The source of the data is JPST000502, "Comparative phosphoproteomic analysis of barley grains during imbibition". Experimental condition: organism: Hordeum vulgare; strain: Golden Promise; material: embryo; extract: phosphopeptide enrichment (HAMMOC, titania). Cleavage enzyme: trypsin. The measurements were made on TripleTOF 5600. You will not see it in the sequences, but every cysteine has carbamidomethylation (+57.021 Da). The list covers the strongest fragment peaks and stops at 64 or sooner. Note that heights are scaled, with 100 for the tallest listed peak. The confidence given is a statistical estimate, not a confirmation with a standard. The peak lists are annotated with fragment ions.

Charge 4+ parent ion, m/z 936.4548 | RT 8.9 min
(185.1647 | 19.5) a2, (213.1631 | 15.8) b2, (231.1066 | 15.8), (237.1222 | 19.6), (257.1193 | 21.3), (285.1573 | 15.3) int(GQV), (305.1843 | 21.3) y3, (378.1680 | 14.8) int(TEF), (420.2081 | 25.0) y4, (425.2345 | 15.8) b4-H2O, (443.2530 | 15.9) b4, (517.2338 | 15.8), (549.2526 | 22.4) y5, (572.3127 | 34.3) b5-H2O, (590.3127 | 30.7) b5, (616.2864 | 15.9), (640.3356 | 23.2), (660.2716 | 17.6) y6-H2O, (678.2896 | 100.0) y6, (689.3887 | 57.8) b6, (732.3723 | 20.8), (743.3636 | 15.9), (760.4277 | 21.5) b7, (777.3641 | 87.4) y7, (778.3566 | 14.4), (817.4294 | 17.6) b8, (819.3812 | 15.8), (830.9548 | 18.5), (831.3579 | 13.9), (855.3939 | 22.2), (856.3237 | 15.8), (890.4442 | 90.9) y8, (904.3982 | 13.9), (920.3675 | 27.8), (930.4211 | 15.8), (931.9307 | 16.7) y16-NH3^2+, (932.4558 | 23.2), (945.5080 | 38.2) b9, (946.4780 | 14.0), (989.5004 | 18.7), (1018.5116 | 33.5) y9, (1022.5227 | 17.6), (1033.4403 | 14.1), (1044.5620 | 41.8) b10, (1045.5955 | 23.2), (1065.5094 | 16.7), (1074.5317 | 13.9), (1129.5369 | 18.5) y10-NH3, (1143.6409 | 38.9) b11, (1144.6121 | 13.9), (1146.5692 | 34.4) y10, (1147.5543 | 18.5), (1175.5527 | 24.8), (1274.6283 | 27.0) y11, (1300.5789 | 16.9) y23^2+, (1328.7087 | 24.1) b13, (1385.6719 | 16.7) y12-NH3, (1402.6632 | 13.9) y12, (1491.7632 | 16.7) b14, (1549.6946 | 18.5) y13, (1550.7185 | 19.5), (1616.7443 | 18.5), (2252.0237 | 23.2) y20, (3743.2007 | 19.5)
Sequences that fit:
  IVTEFVAGQVVGQYSVADQAMM[Oxidation]QQQQLVEEDASK - 0.60
  IVTEFVAGQVVGQYSVADQAM[Oxidation]MQQQQLVEEDASK - 0.35
These differ only in where the modification sits.
Observed mass: 3741.790 Da